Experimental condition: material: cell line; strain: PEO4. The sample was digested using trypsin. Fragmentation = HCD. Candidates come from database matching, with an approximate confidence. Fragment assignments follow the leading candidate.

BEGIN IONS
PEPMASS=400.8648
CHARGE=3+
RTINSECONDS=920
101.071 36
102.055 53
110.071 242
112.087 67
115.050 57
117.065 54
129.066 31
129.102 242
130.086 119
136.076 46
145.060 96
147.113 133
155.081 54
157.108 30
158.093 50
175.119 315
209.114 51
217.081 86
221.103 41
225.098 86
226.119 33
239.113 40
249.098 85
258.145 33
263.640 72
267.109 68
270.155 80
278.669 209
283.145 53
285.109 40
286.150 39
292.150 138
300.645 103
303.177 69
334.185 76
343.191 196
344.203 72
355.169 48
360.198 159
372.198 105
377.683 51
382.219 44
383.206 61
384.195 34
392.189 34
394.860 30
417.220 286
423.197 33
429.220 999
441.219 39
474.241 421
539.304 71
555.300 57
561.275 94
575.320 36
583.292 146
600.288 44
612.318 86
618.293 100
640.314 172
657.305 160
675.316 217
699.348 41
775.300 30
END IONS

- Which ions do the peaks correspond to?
  175.12 [y1 +R] | 303.18 [y3 +GA] | 360.20 [y4 +G] | 417.22 [y5 +G] | 209.11 [y5++] | 474.24 [y6 +G] | 561.28 [y7 +S] | 618.29 [y8 +G] | 675.32 [y9 +G] | 372.20 [b4] | 429.22 [b5 +G] | 263.64 [b6++ +P] | 583.29 [b7 +G] | 292.15 [b7++] | 640.31 [b8 +G] | 157.11 [y1-H2O] | 158.09 [y1-NH3] | 286.15 [y3-NH3] | 600.29 [y8-H2O] | 300.65 [y8-H2O++] | 657.31 [y9-H2O] | 377.68 [y10-H2O++] | 355.17 [b4-NH3] | 283.15 [b7-H2O++] | 344.20 [a4] | 555.30 [a7] | 612.32 [a8] | 394.86 [precursor-H2O+++] | 101.07 [int(GA-CO)] | 115.05 [int(GG)] | 117.07 [int(SG-CO)] | 129.07 [int(GA)] | 145.06 [int(SG)] | 155.08 [int(GP)] | 226.12 [int(AGP)] | 112.09 [imm(R-NH3)]

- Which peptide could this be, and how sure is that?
    RSGAGPGGSGGGGAR (99%)

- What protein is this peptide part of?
  Translation initiation factor eIF2B subunit epsilon (EIF2B5, Q13144), residues 19 to 33.

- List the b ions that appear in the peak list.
  b4, b5, b6, b7 and b8.

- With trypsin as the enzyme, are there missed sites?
  Total missed: 1 (after R1).

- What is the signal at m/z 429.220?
  Ion: b5. m/z: 429.220. Corresponds to the first 5 residues (RSGAG), charge 1+.